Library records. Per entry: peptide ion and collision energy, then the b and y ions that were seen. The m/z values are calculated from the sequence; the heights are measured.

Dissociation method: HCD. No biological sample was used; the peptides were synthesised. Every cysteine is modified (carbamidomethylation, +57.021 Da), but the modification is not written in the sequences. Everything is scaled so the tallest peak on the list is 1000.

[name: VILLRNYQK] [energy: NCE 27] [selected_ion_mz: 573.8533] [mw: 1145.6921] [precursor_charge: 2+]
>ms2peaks
(1047.631 60) (y8),
(1000.594 560) (b8),
(934.547 1000) (y7),
(872.535 280) (b7),
(821.463 330) (y6),
(709.472 70) (b6),
(708.379 160) (y5),
(595.429 60) (b5),
(552.278 60) (y4),
(524.319 370) (y8++),
(500.801 30) (b8++),
(467.777 560) (y7++),
(438.235 40) (y3),
(436.771 30) (b7++),
(411.235 30) (y6++),
(326.244 180) (b3),
(275.171 70) (y2),
(213.160 620) (b2),
(147.113 350) (y1)
$$$$

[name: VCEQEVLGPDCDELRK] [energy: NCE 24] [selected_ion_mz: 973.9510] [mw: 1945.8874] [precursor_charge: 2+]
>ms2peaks
(1687.796 31) (y14),
(1558.753 31) (y13),
(1430.694 94) (y12),
(1402.561 31) (b12),
(1301.652 188) (y11),
(1202.583 531) (y10),
(1127.504 62) (b10),
(1089.499 1000) (y9),
(1032.478 344) (y8),
(924.417 156) (y15++),
(915.424 125) (b8),
(900.898 62) (b15++),
(858.403 250) (b7),
(844.401 188) (y14++),
(820.398 188) (y6),
(779.880 94) (y13++),
(745.319 281) (b6),
(646.250 281) (b5),
(545.341 94) (y4),
(517.208 62) (b4),
(416.298 62) (y3),
(389.149 62) (b3),
(260.106 94) (b2)
$$$$

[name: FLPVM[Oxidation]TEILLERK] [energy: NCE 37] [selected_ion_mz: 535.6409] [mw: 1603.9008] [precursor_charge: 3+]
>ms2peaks
(1247.703 50) (y10),
(1148.634 290) (y9),
(1001.599 650) (y8),
(900.551 290) (y7),
(771.509 500) (y6),
(705.364 30) (b6),
(672.881 280) (y11++),
(658.425 870) (y5),
(624.355 170) (y10++),
(574.821 230) (y9++),
(545.341 1000) (y4),
(501.303 60) (y8++),
(432.257 400) (y3),
(386.258 40) (y6++),
(329.716 90) (y5++),
(303.214 250) (y2),
(273.174 90) (y4++),
(261.160 310) (b2),
(152.111 30) (y2++),
(147.113 140) (y1)
$$$$

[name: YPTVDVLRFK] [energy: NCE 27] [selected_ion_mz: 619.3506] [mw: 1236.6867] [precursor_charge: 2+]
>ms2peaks
(1091.588 10) (b9),
(1074.631 40) (y9),
(977.578 310) (y8),
(944.520 30) (b8),
(876.530 150) (y7),
(777.462 290) (y6),
(675.335 20) (b6),
(662.435 120) (y5),
(576.266 60) (b5),
(563.366 80) (y4),
(546.298 30) (b9++),
(537.819 1000) (y9++),
(489.293 150) (y8++),
(472.764 20) (b8++),
(461.239 40) (b4),
(450.282 40) (y3),
(438.769 20) (y7++),
(362.171 80) (b3),
(294.181 40) (y2),
(261.123 150) (b2),
(147.113 30) (y1)
$$$$

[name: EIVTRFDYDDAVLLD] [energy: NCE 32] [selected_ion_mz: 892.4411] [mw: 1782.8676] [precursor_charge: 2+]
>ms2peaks
(1537.753 330) (b13),
(1424.669 830) (b12),
(1325.601 1000) (b11),
(1254.564 530) (b10),
(1139.537 130) (b9),
(861.446 240) (b7),
(663.304 190) (b11++),
(627.786 460) (b10++),
(360.213 80) (y3),
(247.129 410) (y2),
(243.134 170) (b2)
$$$$

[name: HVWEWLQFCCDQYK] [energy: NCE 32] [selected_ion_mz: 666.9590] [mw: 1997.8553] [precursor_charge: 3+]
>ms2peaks
(1148.450 180) (y8),
(1126.547 40) (b8),
(1020.391 720) (y7),
(979.478 220) (b7),
(873.323 580) (y6),
(851.420 390) (b6),
(738.336 1000) (b5),
(713.292 480) (y5),
(553.262 380) (y4),
(552.257 860) (b4),
(510.699 60) (y7++),
(438.235 160) (y3),
(437.165 100) (y6++),
(426.214 70) (b6++),
(423.214 200) (b3),
(369.672 190) (b5++),
(310.176 170) (y2),
(237.135 490) (b2),
(147.113 640) (y1)
$$$$